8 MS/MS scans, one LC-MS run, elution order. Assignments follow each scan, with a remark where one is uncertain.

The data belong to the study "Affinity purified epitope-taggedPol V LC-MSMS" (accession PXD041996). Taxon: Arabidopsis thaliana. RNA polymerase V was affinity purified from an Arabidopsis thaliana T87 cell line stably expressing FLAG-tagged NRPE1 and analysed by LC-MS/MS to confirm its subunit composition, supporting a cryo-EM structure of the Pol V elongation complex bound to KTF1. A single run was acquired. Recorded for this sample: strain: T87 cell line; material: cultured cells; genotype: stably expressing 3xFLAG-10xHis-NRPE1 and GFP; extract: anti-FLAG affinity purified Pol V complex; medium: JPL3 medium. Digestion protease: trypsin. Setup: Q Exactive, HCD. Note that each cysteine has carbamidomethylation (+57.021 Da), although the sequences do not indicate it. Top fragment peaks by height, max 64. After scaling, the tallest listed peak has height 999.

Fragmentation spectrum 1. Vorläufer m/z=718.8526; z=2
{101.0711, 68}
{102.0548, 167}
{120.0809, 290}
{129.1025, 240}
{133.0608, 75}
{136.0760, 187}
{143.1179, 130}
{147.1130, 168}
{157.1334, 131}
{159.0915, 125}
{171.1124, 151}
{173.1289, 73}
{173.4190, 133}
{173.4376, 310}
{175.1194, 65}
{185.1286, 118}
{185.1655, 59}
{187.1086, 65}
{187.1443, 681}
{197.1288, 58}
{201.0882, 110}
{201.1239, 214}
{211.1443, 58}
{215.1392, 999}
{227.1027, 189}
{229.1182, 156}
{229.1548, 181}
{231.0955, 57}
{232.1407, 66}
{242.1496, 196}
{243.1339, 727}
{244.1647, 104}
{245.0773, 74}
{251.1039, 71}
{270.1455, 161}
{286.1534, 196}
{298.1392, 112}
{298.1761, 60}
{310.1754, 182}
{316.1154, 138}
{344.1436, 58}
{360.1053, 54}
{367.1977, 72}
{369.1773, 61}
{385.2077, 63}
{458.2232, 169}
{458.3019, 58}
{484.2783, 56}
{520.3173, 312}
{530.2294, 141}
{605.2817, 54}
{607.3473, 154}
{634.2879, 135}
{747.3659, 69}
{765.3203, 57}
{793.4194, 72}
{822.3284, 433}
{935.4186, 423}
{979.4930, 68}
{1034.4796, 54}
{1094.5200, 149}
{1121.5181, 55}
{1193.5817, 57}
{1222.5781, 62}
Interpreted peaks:
ion	m/z
y1	147.1130
y5	605.2817
y6	765.3203
y7	822.3284
y8	935.4186
y9	1034.4796
y10	1121.5181
y11	1222.5781
b2	215.1392
y1-H2O	129.1025
y2-NH3	201.1239
y4-H2O	458.2232
b2-H2O	197.1288
b3-H2O	298.1761
b4-H2O	385.2077
b5-H2O	484.2783
a2	187.1443
E immonium	102.0548
Leading candidate: TLTSVLGCEEEAK
Match confidence: 99%
Error: +2.9 ppm | Residues whose order the peaks leave open: T1-L2, E9-A12

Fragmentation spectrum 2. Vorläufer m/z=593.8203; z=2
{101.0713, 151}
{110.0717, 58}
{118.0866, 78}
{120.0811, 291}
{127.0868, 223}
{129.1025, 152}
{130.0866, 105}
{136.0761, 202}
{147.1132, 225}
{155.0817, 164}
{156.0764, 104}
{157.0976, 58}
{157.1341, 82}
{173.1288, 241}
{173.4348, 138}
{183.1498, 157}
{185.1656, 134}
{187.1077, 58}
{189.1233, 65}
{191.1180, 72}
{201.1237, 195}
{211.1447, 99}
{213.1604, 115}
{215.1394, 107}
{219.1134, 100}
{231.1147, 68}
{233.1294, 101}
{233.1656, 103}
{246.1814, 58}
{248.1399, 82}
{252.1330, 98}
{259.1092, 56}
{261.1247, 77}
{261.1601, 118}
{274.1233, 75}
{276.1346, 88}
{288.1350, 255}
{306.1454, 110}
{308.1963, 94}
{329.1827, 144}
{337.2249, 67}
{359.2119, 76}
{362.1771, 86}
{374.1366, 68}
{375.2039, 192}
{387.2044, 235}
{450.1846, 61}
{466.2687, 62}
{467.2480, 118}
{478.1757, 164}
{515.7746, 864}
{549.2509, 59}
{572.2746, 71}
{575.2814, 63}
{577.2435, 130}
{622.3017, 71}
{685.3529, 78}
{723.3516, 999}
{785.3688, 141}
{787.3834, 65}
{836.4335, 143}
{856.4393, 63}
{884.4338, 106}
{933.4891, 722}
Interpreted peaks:
ion	m/z
y1	147.1132
y2	246.1814
y4	466.2687
y6	723.3516
y6²⁺	362.1771
y7	836.4335
y8	933.4891
y8²⁺	467.2480
y9²⁺	515.7746
b2	157.0976
y1-NH3	130.0866
a2	129.1025
GPP internal	252.1330
PPL internal	308.1963
PCGY internal	478.1757
PCGYV internal	577.2435
PPLPCG internal	622.3017
Y immonium	136.0761
Leading candidate: VGPPLPCGYVK
Match confidence: 99%
Error: +3.7 ppm | Residues whose order the peaks leave open: V1-G2, P6-C7, G8-Y9

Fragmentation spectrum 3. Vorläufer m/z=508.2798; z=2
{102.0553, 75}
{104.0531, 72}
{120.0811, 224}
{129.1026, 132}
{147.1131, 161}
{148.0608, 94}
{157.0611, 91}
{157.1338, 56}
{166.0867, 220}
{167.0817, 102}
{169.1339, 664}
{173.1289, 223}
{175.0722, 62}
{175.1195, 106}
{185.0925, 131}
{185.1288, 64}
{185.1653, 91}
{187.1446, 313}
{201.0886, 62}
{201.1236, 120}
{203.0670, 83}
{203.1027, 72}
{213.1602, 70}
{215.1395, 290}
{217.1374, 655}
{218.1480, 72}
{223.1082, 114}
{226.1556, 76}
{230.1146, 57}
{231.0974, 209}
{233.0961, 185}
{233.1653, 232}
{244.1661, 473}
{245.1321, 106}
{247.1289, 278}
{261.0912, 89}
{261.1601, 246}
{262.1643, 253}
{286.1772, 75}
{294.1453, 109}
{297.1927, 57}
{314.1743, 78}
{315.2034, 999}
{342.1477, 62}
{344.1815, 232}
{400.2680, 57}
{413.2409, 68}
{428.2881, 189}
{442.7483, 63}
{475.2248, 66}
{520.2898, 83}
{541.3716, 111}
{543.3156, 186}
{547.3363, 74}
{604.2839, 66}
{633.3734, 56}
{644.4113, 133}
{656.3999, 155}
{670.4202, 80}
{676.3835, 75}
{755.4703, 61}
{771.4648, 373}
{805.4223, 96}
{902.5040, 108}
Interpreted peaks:
ion	m/z
y1	147.1131
y2	244.1661
y5	543.3156
y6	656.3999
y7	755.4703
b2	261.0912
y1-H2O	129.1026
y2-H2O	226.1556
b3-H2O	342.1477
a1	102.0553
a2	233.0961
M immonium	104.0531
Leading candidate: EMVLAEVPK
Match confidence: 90%
Error: +3.0 ppm | Organism: Arabidopsis thaliana | Residues whose order the peaks leave open: E1-M2, A5-V7

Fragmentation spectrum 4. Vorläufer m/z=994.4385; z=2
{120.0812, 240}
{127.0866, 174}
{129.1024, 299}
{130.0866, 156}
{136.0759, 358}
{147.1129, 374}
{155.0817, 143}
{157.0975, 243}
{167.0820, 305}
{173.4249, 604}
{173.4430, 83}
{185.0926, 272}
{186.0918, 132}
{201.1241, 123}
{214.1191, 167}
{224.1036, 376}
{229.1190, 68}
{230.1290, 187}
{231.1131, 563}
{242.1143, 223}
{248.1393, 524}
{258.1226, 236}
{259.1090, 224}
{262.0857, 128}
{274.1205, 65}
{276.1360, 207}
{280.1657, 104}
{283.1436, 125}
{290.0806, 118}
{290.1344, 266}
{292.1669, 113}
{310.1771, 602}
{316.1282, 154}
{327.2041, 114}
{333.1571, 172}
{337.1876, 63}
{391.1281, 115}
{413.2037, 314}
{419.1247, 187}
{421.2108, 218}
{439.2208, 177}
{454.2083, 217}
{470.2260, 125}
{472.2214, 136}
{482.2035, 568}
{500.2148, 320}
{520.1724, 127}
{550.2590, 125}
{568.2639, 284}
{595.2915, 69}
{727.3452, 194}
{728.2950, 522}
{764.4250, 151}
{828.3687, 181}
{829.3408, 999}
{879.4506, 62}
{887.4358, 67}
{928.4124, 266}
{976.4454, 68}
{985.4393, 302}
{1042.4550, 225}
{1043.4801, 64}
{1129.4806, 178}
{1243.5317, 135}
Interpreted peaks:
ion	m/z
y1	147.1129
y2	310.1771
y3	439.2208
y4	568.2639
y5	728.2950
y6	829.3408
y7	928.4124
y8	1042.4550
y9	1129.4806
y10	1243.5317
y14²⁺	828.3687
b2	276.1360
b3	333.1571
y1-H2O	129.1024
y1-NH3	130.0866
y2-H2O	292.1669
y3-H2O	421.2108
b2-H2O	258.1226
b2-NH3	259.1090
b3-NH3	316.1282
b5-NH3	500.2148
b7-H2O	727.3452
a2	248.1393
parent-H2O²⁺	985.4393
GP-CO internal	127.0866
GP internal	155.0817
PS-CO internal	157.0975
PS-H2O internal	167.0820
PS internal	185.0926
SL internal	201.1241
NV internal	214.1191
GPS-H2O internal	224.1036
LD internal	229.1190
GPS internal	242.1143
TC internal	262.0857
CE internal	290.0806
TCE internal	391.1281
PSLD internal	413.2037
CEE internal	419.1247
TCEE internal	520.1724
F immonium	120.0812
Y immonium	136.0759
Leading candidate: QFGPSLDNSNVTCEEYK
Match confidence: 99%
Error: -0.2 ppm | Residues whose order the peaks leave open: Q1-F2, P4-D7

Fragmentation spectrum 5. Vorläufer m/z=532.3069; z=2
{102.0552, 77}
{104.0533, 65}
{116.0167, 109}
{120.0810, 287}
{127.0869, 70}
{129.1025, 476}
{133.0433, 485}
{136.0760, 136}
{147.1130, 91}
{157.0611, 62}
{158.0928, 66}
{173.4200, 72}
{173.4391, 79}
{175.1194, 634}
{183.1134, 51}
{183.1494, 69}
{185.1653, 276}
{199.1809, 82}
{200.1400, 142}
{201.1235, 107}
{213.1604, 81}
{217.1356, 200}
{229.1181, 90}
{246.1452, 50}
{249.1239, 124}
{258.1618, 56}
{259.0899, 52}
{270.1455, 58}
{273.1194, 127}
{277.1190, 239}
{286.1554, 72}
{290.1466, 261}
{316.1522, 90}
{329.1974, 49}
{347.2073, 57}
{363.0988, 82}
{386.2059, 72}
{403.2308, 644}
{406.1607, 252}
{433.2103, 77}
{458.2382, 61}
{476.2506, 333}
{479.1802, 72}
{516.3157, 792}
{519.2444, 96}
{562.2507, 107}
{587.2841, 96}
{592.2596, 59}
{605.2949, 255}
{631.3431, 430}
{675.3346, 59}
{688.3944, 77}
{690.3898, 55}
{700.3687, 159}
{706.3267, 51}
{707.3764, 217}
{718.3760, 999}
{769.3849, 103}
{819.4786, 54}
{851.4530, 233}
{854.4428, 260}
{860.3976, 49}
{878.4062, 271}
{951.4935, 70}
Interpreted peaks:
ion	m/z
y1	147.1130
y6	688.3944
y7	851.4530
b2	213.1604
y1-H2O	129.1025
a2	185.1653
E immonium	102.0552
Y immonium	136.0760
Leading candidate: VLYADEILK
Match confidence: 90%
Error: +2.9 ppm | Residues whose order the peaks leave open: V1-L2, A4-L8

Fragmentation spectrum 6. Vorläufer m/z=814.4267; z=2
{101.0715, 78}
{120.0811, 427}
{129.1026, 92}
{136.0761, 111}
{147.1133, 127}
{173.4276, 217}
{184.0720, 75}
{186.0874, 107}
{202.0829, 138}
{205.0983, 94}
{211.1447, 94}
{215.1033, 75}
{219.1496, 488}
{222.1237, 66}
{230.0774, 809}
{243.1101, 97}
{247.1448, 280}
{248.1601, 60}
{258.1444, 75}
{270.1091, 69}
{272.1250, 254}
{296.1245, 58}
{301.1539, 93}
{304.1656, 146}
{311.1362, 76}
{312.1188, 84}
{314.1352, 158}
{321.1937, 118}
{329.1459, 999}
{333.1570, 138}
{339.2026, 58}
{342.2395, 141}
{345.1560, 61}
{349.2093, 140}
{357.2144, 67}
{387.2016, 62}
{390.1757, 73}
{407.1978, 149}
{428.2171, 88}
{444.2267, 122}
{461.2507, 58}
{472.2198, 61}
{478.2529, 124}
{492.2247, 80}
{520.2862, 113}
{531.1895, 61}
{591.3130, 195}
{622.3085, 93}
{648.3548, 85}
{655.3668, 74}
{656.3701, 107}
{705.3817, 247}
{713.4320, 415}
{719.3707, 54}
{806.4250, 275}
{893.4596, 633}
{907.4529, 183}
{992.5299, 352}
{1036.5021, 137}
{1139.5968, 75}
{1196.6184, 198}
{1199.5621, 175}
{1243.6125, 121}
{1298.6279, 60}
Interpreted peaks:
ion	m/z
y1	147.1133
y2	248.1601
y3	349.2093
y4	478.2529
y6	648.3548
y7	705.3817
y8	806.4250
y9	893.4596
y10	992.5299
y11	1139.5968
y12	1196.6184
b2	247.1448
b3	304.1656
y1-H2O	129.1026
b5-NH3	472.2198
a2	219.1496
GQG internal	243.1101
FGQ internal	333.1570
FGQG internal	390.1757
Q immonium	101.0715
F immonium	120.0811
Leading candidate: VFGQGFVSTGGLETTK
Match confidence: 99%
Error: +8.3 ppm | Residues whose order the peaks leave open: V1-F2, G11-L12

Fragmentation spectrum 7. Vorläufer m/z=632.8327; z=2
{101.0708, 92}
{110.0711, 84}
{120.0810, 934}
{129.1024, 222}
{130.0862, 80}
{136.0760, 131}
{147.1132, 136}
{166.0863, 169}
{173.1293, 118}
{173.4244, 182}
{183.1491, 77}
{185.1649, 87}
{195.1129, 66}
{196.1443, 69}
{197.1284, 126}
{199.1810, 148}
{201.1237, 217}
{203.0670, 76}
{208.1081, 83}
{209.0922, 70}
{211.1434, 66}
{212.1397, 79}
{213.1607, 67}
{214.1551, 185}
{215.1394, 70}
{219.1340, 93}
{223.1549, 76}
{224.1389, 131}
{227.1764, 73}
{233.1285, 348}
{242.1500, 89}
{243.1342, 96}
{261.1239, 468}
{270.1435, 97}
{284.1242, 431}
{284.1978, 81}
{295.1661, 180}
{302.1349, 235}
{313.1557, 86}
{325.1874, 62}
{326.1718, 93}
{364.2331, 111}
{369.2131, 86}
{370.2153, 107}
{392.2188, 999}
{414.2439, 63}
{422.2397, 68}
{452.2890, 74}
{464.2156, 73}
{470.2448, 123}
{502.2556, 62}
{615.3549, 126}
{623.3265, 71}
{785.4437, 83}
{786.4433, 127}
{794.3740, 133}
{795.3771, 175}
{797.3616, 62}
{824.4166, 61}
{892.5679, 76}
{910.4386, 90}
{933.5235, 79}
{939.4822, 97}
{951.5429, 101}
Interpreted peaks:
ion	m/z
y1	147.1132
y6	797.3616
y7	910.4386
b2	227.1764
y1-H2O	129.1024
y1-NH3	130.0862
a2	199.1810
Q immonium	101.0708
F immonium	120.0810
Leading candidate: ILQLEMENFK
Match confidence: 70%
Alternative assignments: something else (prob. 30%)

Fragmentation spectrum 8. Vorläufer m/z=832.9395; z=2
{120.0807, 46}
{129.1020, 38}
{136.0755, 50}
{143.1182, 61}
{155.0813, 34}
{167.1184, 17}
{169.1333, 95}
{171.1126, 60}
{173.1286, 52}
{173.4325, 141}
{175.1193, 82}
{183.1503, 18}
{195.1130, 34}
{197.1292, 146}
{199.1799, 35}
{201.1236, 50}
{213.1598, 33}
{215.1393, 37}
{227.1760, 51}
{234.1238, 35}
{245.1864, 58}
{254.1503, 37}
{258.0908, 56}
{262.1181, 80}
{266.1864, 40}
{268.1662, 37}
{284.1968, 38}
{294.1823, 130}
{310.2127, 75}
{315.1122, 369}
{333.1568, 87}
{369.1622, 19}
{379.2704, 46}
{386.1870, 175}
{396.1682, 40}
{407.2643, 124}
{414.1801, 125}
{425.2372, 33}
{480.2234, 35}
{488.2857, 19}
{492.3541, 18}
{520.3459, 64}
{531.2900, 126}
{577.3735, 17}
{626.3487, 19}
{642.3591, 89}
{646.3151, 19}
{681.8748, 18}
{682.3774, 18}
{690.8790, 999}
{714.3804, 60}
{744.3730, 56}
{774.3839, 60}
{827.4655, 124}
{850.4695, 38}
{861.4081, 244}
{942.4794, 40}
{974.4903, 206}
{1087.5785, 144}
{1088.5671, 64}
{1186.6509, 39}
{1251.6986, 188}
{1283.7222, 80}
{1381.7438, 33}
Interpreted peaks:
ion	m/z
y1	175.1193
y4	488.2857
y6	714.3804
y7	827.4655
y8	942.4794
y11	1251.6986
y11²⁺	626.3487
b2	258.0908
b3	315.1122
b4	414.1801
b4-H2O	396.1682
a4	386.1870
PGV internal	254.1503
PVI internal	310.2127
PVID internal	425.2372
Leading candidate: CPGVPVIDLPEAIER
Match confidence: 99%
Error: +2.5 ppm | Organism: Arabidopsis thaliana | Residues whose order the peaks leave open: C1-P2, P5-I7, P10-E11, A12-E14